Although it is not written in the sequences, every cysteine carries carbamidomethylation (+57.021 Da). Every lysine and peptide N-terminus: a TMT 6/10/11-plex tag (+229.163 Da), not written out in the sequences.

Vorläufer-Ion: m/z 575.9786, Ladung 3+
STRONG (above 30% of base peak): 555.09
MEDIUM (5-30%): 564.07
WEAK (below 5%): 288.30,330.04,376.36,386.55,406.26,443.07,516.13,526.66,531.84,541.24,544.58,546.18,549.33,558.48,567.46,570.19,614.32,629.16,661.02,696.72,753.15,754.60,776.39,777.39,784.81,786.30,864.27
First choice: KALLM[Oxidation]CEACR 90%
Formula: C66[13C]8H130N18[15N]2O20S3
Mass error: -0.1 ppm
Share of listed intensity explained: 2%
Bonds covered: 1 of 9
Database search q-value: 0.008
Protein's organism: Homo sapiens
Measured neutral mass: 1724.914 Da
Stretches of unproven order: K1-L3, L4-R10
Peak annotations:
386.55 b3++

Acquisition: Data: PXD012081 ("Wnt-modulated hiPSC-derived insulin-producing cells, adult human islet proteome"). Source species: Homo sapiens. Recorded for this sample: run type: fraction series; material: hiPSC-derived pancreatic endocrine cells and adult pancreatic islets (mixed in TMT pool); extract: basic pH reversed-phase peptide fraction. The digesting enzyme was trypsin. Tandem mass spectra were obtained on Orbitrap Fusion by means of CID fragmentation. Fragment tolerance: 0.5 m/z.